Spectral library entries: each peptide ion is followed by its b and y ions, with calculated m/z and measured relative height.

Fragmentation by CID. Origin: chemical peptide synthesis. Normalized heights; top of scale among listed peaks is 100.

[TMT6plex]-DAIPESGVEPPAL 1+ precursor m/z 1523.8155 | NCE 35
529.318	22	b(3)
755.414	7	b(5)
842.446	4	b(6)
899.467	9	b(7)
995.504	12	y(10)
998.536	23	b(8)
1127.578	100	b(9)
1224.631	5	b(10)
1392.721	8	b(12)

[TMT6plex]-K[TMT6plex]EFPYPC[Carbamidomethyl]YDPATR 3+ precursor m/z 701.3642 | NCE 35
358.739	7	b(2)++
432.273	6	b(3)++
444.257	47	y(4)
480.800	2	b(4)++
490.219	3	y(8)++
562.331	16	b(5)++
587.428	1	b(1)
620.277	3	y(10)++
690.873	3	b(7)++
716.471	1	b(2)
772.405	1	b(8)++
829.918	100	b(9)++
863.539	5	b(3)
882.377	1	y(7)
913.963	1	b(11)++
964.487	1	b(12)++
979.430	9	y(8)
1123.655	5	b(5)
1239.546	2	y(10)

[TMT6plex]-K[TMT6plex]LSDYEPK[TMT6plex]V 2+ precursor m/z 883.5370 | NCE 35
451.789	3	b(4)++
475.344	4	y(2)
572.397	96	y(3)
587.428	25	b(1)
597.842	3	b(6)++
646.369	1	b(7)++
700.512	11	b(2)
701.440	7	y(4)
787.544	5	b(3)
824.997	47	b(8)++
864.503	62	y(5)
902.571	100	b(4)
979.530	4	y(6)
1065.635	11	b(5)
1066.562	16	y(7)
1179.646	15	y(8)
1194.677	81	b(6)
1291.730	1	b(7)

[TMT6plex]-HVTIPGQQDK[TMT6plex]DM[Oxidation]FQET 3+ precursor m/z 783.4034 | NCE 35
367.229	3	b(1)
377.167	3	y(3)
466.298	3	b(2)
481.785	3	b(7)++
524.235	3	y(4)
545.814	10	b(8)++
567.345	8	b(3)
603.327	6	b(9)++
629.795	3	y(8)++
671.271	3	y(5)
680.429	76	b(4)
693.824	5	y(9)++
757.853	3	y(10)++
834.890	100	y(12)++
839.470	24	b(11)++
891.432	3	y(13)++
912.988	21	b(12)++
941.956	3	y(14)++
962.562	8	b(7)
986.522	54	b(13)++
991.491	2	y(15)++
1050.551	43	b(14)++
1090.621	3	b(8)
1115.072	2	b(15)++
1143.555	3	y(7)
1205.648	3	b(9)
1258.582	3	y(8)
1386.641	2	y(9)

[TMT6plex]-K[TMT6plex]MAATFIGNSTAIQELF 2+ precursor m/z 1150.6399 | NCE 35
536.271	1	y(4)
587.428	4	b(1)
639.886	3	b(8)++
696.907	10	b(9)++
718.469	5	b(2)
740.423	8	b(10)++
789.506	5	b(3)
790.947	15	b(11)++
826.466	43	b(12)++
860.543	9	b(4)
883.008	25	b(13)++
947.037	21	b(14)++
961.591	8	b(5)
1011.558	100	b(15)++
1068.100	24	b(16)++
1079.537	2	y(10)
1108.659	13	b(6)
1192.621	1	y(11)
1221.743	25	b(7)
1278.764	5	b(8)
1392.807	9	b(9)
1479.839	5	b(10)
1580.887	5	b(11)
1651.924	8	b(12)
1765.008	11	b(13)

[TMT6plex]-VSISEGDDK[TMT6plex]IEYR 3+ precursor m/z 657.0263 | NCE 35
329.239	8	b(1)
338.182	59	y(2)
416.271	5	b(2)
467.225	2	y(3)
469.287	60	y(5)++
526.801	71	y(6)++
529.355	7	b(3)
580.309	2	y(4)
584.314	3	y(7)++
612.825	34	y(8)++
616.387	6	b(4)
677.346	1	y(9)++
695.385	21	b(9)++
720.862	7	y(10)++
745.429	15	b(5)
751.927	20	b(10)++
777.404	3	y(11)++
802.451	9	b(6)
816.448	100	b(11)++
820.920	20	y(12)++
897.980	19	b(12)++
917.478	28	b(7)
937.567	2	y(5)
1032.505	21	b(8)
1052.594	2	y(6)

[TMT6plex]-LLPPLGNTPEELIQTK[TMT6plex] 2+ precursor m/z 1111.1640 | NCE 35
343.254	10	b(1)
376.276	2	y(1)
456.338	24	b(2)
477.323	4	y(2)
553.391	2	b(3)
605.382	6	y(3)
718.466	4	y(4)
763.528	3	b(5)
820.549	2	b(6)
831.550	4	y(5)
834.972	3	y(13)++
883.498	100	y(14)++
934.592	4	b(7)
940.041	6	y(15)++
960.593	4	y(6)
1035.640	5	b(8)
1089.635	5	y(7)
1186.688	18	y(8)
1261.735	2	b(10)
1287.736	4	y(9)
1390.778	3	b(11)
1401.779	4	y(10)
1458.800	8	y(11)
1503.862	2	b(12)
1571.884	2	y(12)
1616.946	4	b(13)
1668.937	7	y(13)
1745.005	2	b(14)
1765.990	39	y(14)
1879.074	4	y(15)

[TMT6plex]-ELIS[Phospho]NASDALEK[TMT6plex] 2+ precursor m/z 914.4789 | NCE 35
359.213	21	b(1)
376.276	72	y(1)
446.253	11	y(6)++
472.297	26	b(2)
481.771	1	y(7)++
505.318	19	y(2)
585.381	56	b(3)
618.402	33	y(3)
622.292	1	y(9)++
678.834	4	y(10)++
689.440	100	y(4)
735.376	6	y(11)++
752.379	7	b(4)
804.466	15	y(5)
891.498	36	y(6)
937.459	7	b(6)
962.536	15	y(7)
1024.491	4	b(7)
1076.578	37	y(8)
1139.518	26	b(8)
1210.555	6	b(9)
1243.577	19	y(9)
1323.640	8	b(10)
1356.661	6	y(10)
1452.682	18	b(11)
1469.745	4	y(11)

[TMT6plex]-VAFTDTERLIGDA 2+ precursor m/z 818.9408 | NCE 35
329.239	7	b(1)
400.276	5	b(2)
488.271	1	y(5)
547.344	4	b(3)
575.309	2	b(8)++
619.307	1	y(11)++
631.851	2	b(9)++
644.373	4	y(6)
648.392	2	b(4)
688.393	12	b(10)++
763.419	24	b(5)
773.415	1	y(7)
774.417	100	b(12)++
864.466	2	b(6)
874.463	15	y(8)
989.490	1	y(9)
993.509	3	b(7)
1090.537	2	y(10)
1149.610	1	b(8)
1237.606	1	y(11)
1308.643	3	y(12)

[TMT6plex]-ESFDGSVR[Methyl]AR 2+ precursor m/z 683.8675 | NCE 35
246.156	1	y(2)
330.201	3	y(6)++
359.213	7	b(1)
416.273	1	y(3)
446.245	3	b(2)
504.765	11	y(9)++
515.341	1	y(4)
561.293	4	b(8)++
593.313	5	b(3)
596.812	25	b(9)++
602.373	3	y(5)
659.395	90	y(6)
708.340	100	b(4)
765.362	2	b(5)
774.422	2	y(7)
852.394	2	b(6)
951.462	3	b(7)
1008.522	4	y(9)
1121.579	1	b(8)
1192.616	4	b(9)

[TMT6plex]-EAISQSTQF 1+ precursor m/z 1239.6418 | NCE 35
359.213	21	b(1)
430.250	75	b(2)
482.225	3	y(4)
543.334	100	b(3)
610.283	1	y(5)
630.366	57	b(4)
697.315	3	y(6)
758.425	72	b(5)
810.399	4	y(7)
845.457	75	b(6)
881.436	3	y(8)
946.504	53	b(7)
1074.563	69	b(8)

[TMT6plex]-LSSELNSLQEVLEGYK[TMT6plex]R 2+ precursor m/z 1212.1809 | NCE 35
430.286	10	b(2)
517.318	7	b(3)
532.377	7	y(2)
646.361	45	b(4)
695.440	7	y(3)
732.425	7	y(10)++
752.462	100	y(4)
759.445	34	b(5)
832.962	7	y(12)++
873.488	24	b(6)
881.504	34	y(5)
889.504	28	y(13)++
954.025	14	y(14)++
960.520	38	b(7)
994.588	59	y(6)
997.541	10	y(15)++
1041.057	31	y(16)++
1073.604	38	b(8)
1093.657	48	y(7)
1125.125	48	b(16)++
1201.663	17	b(9)
1222.699	21	y(8)
1330.705	48	b(10)
1350.758	34	y(9)
1429.774	55	b(11)
1463.842	24	y(10)
1542.858	24	b(12)
1550.874	38	y(11)
1664.917	28	y(12)
1671.900	55	b(13)
1728.922	7	b(14)
1778.001	34	y(13)
1891.985	3	b(15)
1907.044	7	y(14)
1994.076	10	y(15)

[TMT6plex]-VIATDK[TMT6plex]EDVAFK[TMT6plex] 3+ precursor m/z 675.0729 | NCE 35
329.239	17	b(1)
376.276	15	y(1)
442.323	8	b(2)
513.360	9	b(3)
523.344	12	y(2)
543.850	5	b(6)++
594.381	17	y(3)
608.371	15	b(7)++
614.407	2	b(4)
647.892	100	y(7)++
693.450	40	y(4)
705.406	3	y(8)++
715.419	16	b(9)++
729.434	35	b(5)
750.937	3	b(10)++
755.930	11	y(9)++
791.448	18	y(10)++
808.477	6	y(5)
824.472	2	b(11)++
847.990	42	y(11)++
937.519	3	y(6)